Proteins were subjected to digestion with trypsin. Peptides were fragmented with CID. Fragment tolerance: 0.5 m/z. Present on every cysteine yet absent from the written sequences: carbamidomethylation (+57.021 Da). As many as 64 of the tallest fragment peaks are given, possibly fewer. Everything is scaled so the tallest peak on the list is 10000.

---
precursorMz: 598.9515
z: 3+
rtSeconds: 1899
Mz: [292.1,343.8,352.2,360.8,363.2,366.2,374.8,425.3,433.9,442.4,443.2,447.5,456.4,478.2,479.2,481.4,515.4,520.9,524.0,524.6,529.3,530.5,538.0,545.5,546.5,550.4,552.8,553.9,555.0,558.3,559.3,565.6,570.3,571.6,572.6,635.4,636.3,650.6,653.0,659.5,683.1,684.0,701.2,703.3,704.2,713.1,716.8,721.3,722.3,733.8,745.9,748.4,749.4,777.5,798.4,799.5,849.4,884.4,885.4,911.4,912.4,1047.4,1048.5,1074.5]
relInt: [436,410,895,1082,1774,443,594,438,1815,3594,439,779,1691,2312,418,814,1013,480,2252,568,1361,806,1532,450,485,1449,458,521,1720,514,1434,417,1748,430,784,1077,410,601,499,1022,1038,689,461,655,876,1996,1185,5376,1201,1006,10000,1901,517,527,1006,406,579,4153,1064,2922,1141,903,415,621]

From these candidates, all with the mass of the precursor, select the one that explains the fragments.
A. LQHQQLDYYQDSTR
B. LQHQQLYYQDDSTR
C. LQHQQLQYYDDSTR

B: LQHQQLYYQDDSTR.

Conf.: firm, 99%
Peak assignments:
mz,ion
363.2,y3
478.2,y4
721.3,y6
884.4,y7
442.4,y7^2
1047.4,y8
777.5,y12^2
635.4,b5
748.4,b6
374.8,b6^2
911.4,b7
456.4,b7^2
1074.5,b8
538.0,b8^2
659.5,b10^2
716.8,b11^2
703.3,y6-18
704.2,y6-17
529.3,b8-17^2 or b8-18^2
636.3,b5 13C
722.3,y6 13C
749.4,b6 13C
885.4,y7 13C
912.4,b7 13C
1048.5,y8 13C